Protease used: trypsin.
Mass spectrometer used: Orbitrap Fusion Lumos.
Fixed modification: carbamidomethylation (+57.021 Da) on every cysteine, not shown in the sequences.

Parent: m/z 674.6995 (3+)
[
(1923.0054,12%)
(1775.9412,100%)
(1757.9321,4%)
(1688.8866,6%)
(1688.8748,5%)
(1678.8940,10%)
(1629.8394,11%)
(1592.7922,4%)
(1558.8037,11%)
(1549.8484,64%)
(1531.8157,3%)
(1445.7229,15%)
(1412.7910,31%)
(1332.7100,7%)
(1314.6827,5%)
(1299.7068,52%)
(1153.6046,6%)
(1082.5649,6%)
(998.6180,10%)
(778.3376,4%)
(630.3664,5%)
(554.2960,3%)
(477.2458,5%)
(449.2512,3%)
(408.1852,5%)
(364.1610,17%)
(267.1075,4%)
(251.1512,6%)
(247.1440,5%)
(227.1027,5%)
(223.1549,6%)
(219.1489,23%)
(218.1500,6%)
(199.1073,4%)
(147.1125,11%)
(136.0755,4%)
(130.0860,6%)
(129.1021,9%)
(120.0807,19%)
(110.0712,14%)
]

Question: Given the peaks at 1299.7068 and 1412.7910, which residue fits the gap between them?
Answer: A residue mass of 113.0841, that of leucine or isoleucine (L/I), matches the observed gap of 113.0842.

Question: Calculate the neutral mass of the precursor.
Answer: From (m/z − 1.00728) × 3 we get 2021.077 Da.

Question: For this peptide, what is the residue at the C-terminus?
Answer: That is lysine (K).

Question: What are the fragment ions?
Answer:
immonium H 110.0712
immonium F 120.0807
y1-H2O 129.1021
y1-NH3 130.0860
y1 147.1125
internal-PE-CO 199.1073
y2 218.1500
a2 219.1489
internal-HI-CO 223.1549
internal-PE 227.1027
b2 247.1440
internal-HI 251.1512
internal-EH 267.1075
internal-PEH 364.1610
internal-PEHI 477.2458
y6 630.3664
y9 998.6180
y12 1299.7068
y13 1412.7910
y14 1549.8484
y15 1678.8940
y16-H2O 1757.9321
y16 1775.9412
y17 1923.0054

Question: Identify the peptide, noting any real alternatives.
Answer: VFPEHIGEDVLRPAMLAK - firm